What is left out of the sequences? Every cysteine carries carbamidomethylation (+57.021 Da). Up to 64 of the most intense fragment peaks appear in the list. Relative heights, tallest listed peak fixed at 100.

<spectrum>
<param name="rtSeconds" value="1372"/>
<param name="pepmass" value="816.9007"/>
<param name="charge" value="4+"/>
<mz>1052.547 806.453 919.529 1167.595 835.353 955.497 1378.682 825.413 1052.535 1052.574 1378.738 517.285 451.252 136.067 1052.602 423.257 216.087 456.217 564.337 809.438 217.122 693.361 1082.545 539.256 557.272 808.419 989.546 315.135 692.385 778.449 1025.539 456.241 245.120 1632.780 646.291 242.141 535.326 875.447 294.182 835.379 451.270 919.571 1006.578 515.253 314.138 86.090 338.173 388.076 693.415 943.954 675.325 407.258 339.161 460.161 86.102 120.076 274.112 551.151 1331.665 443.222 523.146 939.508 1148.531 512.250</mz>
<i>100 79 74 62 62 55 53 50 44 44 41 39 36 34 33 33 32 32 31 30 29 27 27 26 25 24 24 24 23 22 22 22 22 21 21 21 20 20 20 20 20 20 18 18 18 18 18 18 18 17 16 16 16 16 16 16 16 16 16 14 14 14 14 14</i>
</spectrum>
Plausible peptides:
1. IISHIQNLSQEDPPFNTYDPFSWQIFK, probability 45%
2. IISHLQNLSQEDPPFNTYDPFSWQIFK, probability 45%
I/L variants: identical fragment masses.
Measured neutral mass: 3263.574 Da
Annotation under the best match:
294.182: y2
407.258: y3
443.222: int. QNLS
451.270: b4
535.326: y4
557.272: int. PPFNT
806.453: b7
919.529: b8
943.954: y15^2
955.497: y7
989.546: b9-NH3
1006.578: b9
1052.547: y8
1167.595: y9
1378.682: b12

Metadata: Sample conditions: organism: Helicobacter pylori. The protease here was trypsin.